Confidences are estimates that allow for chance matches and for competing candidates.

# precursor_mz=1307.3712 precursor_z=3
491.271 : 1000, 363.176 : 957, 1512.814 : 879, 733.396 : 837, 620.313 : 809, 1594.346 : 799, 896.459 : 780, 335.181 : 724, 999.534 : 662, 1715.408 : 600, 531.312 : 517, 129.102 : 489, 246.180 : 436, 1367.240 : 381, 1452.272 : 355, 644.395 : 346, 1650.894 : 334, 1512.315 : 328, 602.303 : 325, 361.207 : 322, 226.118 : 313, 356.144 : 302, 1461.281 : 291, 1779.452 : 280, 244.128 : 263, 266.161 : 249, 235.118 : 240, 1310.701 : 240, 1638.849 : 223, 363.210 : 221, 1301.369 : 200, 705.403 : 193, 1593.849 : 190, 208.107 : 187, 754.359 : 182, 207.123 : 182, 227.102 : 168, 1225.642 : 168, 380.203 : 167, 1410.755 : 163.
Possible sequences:
1. AGPHKEIYPYVIQ(+0.98)ELRPTLNELGISTPEELGLDKV (low)
2. AGPHKEIYPYVIQELRPTLN(+0.98)ELGISTPEELGLDKV (low)
Observed mass: 3919.092 Da
Annotation for the first candidate: b5 = 491.271, b4 = 363.176, y27(2+) = 1512.814, b7 = 733.396, b6 = 620.313, y28(2+) = 1594.346, b8 = 896.459, a4 = 335.181, y9 = 999.534, y30(2+) = 1715.408, y5 = 531.312, y2 = 246.180, b24(2+) = 1367.240, b26-18(2+) = 1452.272, y6 = 644.395, y29(2+) = 1650.894, b6-18 = 602.303, y3 = 361.207, b3 = 226.118, int(PEE) = 356.144, b26(2+) = 1461.281, y31(2+) = 1779.452, int(DK) = 244.128, y5(2+) = 266.161, int(PH) = 235.118, b23(2+) = 1310.701, b29(2+) = 1638.849, parent-18(3+) = 1301.369, a7 = 705.403, b3-18 = 208.107, int(PH-28) = 207.123, int(PE) = 227.102, b21(2+) = 1225.642, b25(2+) = 1410.755

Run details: Sample organism: Homo sapiens. Experimental condition: clinical group: histologically normal; time: fetal; material: liver; extract: basic reversed-phase peptide fractionation; method: basic reversed-phase fractionation, LTQ Orbitrap Elite; fraction: 01. Tandem mass spectra were obtained by HCD.